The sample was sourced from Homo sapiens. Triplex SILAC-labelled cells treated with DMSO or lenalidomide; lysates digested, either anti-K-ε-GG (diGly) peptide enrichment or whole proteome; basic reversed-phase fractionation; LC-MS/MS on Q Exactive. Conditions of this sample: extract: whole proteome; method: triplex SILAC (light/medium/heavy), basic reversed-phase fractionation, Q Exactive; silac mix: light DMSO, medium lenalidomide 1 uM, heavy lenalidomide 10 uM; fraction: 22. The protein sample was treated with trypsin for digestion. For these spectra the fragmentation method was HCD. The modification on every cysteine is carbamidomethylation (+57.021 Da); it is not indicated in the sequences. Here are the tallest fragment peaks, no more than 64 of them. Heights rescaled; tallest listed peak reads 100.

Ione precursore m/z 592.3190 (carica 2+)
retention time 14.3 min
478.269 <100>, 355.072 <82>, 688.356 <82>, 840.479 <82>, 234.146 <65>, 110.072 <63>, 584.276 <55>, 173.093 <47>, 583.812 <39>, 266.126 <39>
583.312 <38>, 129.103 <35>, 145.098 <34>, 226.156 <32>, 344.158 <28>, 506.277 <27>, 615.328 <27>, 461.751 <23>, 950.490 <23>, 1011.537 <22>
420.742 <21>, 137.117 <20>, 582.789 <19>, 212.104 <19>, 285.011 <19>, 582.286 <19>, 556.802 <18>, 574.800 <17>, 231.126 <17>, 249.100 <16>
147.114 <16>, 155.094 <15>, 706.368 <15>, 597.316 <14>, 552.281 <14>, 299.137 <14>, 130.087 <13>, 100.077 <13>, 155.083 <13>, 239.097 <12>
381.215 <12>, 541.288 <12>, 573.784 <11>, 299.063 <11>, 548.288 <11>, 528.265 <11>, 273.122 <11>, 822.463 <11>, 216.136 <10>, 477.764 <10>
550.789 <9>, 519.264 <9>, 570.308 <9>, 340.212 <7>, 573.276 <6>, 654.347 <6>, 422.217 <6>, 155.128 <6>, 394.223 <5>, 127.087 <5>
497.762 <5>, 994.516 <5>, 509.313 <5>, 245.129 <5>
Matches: {"ATGNPKHPFSK": "firm"}
Chemical formula: C53H82N16O15
Species: Homo sapiens
Precursor neutral mass: 1182.623 Da
Residues whose order the peaks leave open: P5-K6
Fragment matches:
* 110.072 = immonium H
* 129.103 = y1-18
* 130.087 = y1-17
* 145.098 = a2
* 147.114 = y1
* 155.083 = b2-18
* 173.093 = b2
* 212.104 = b3-18
* 216.136 = y2-18
* 226.156 = int. PK
* 234.146 = y2
* 245.129 = int. PF
* 273.122 = int. TGN
* 344.158 = b4
* 381.215 = y3
* 420.742 = y7(2+)
* 477.764 = y8(2+)
* 478.269 = y4
* 497.762 = y9-17(2+)
* 506.277 = y9(2+)
* 519.264 = b10(2+)
* 548.288 = y10-17(2+)
* 552.281 = b6-17
* 556.802 = y10(2+)
* 583.312 = prec-18(2+)
* 583.812 = prec-18(2+) 13C
* 597.316 = y5-18
* 615.328 = y5
* 688.356 = b7-18
* 706.368 = b7
* 822.463 = y7-18
* 840.479 = y7
* 950.490 = b9
* 994.516 = y9-17
* 1011.537 = y9